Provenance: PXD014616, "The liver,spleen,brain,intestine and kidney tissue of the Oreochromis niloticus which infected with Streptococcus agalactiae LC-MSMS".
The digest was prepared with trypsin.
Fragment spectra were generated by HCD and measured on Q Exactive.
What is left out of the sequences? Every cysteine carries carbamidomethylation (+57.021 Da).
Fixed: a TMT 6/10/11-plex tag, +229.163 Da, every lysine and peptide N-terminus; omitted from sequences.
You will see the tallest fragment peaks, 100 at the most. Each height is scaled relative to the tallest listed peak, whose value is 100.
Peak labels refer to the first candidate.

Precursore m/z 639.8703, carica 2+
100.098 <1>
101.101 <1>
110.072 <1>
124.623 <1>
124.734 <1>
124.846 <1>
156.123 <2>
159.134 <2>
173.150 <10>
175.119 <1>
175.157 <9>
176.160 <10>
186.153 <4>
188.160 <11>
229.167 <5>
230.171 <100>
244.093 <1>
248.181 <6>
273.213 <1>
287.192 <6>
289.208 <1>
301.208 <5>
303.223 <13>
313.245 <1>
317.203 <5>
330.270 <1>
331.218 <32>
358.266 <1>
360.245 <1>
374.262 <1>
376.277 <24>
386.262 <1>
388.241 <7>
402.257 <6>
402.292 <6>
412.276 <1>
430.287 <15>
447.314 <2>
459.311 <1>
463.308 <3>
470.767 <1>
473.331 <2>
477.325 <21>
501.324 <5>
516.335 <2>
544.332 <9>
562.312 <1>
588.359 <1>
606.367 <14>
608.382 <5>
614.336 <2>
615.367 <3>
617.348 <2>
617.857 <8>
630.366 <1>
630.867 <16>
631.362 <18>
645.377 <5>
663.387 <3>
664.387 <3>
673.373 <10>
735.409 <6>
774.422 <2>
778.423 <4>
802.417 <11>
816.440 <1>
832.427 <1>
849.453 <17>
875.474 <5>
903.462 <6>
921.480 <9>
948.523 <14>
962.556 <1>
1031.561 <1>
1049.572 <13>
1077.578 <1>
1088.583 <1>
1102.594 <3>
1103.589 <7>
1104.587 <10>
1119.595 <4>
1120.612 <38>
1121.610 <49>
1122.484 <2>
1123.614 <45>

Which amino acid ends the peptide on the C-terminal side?
Residue: lysine (K).

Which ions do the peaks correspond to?
- 376.277: y(1)
- 477.325: y(2)
- 606.367: y(3)
- 735.409: y(4)
- 849.453: y(5)
- 948.523: y(6)
- 331.218: b(1)
- 430.287: b(2)
- 544.332: b(3)
- 673.373: b(4)
- 802.417: b(5)
- 903.462: b(6)
- 358.266: y(1)-18
- 459.311: y(2)-18
- 588.359: y(3)-18
- 832.427: y(5)-17
- 412.276: b(2)-18
- 303.223: a(1)
- 402.292: a(2)
- 516.335: a(3)
- 645.377: a(4)
- 774.422: a(5)
- 875.474: a(6)
- 630.867: precursor-18^2
- 631.362: precursor-17^2
- 230.171: whole tag

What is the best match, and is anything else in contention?
TVNEETK
Confidence: 0.99

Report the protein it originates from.
ATPase family AAA domain containing 3A (ATAD3A, A0A669BND2), residues 115 to 121.

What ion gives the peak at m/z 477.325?
Peak m/z 477.325 -> y(2): the last 2 residues (TK), charge 1+.